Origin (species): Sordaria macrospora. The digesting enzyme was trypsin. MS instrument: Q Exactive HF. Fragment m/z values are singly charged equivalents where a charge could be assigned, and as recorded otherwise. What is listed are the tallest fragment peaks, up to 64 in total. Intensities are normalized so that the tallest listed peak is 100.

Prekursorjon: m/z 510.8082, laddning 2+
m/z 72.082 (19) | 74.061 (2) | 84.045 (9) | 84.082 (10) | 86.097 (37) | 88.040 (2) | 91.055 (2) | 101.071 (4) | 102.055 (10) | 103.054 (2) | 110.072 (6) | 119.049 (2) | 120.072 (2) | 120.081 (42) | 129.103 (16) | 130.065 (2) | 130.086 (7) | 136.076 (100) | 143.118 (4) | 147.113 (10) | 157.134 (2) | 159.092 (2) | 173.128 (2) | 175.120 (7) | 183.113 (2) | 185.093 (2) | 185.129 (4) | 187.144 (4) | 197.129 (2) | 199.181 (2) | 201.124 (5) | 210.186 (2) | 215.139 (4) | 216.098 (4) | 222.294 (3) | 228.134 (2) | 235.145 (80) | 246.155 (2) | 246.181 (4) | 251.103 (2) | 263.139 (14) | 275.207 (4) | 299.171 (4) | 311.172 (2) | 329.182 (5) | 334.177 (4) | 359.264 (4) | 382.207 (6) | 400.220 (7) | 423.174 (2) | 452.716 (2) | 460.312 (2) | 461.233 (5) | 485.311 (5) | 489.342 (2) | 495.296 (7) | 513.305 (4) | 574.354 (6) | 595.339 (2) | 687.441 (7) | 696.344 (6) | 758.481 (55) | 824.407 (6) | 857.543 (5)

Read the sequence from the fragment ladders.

Converting the precursor at m/z 510.8082 (2+) to neutral mass gives 1019.602 Da.

y fragments, read from the C-terminus, starting with one water and one proton (19.018):
y1 147.113: +128.095 = K
y2 246.181: +99.068 = V
y3 359.264: +113.083 = L/I
y4 460.312: +101.048 = T
y5 574.354: +114.042 = N
y6 687.441: +113.087 = L/I
y7 758.481: +71.040 = A
y8 857.543: +99.062 = V
Mass difference, last y ion to MH+: 163.07 = Y

b series read N-terminus first; origin at a proton (1.007):
b2 263.139: +262.132 = a mass that would fit V + Y
b3 334.177: +71.038 = A

Spectrum assigned to YVALNTLVK (calc. 1019.602 Da). The masses do not tell L from I, so that choice is not read from the ladders.

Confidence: 0.99
Fragment annotation: [(136.076, "Y immonium"), (235.145, "a2"), (758.481, "y7"), (86.097, "L/I immonium"), (72.082, "V immonium"), (129.103, "y1-H2O"), (263.139, "b2"), (84.082, "K-NH3 immonium"), (147.113, "y1"), (687.441, "y6"), (400.220, "int ALNT"), (130.086, "y1-NH3"), (574.354, "y5"), (857.543, "y8"), (329.182, "int LNT"), (359.264, "y3"), (246.181, "y2"), (334.177, "b3"), (185.129, "int AL"), (187.144, "int TL-CO"), (299.171, "int ALN"), (216.098, "int NT"), (215.139, "int TL"), (311.172, "int LNT-H2O"), (197.129, "int TL-H2O"), (460.312, "y4"), (228.134, "int LN"), (74.061, "T immonium"), (157.134, "int AL-CO")]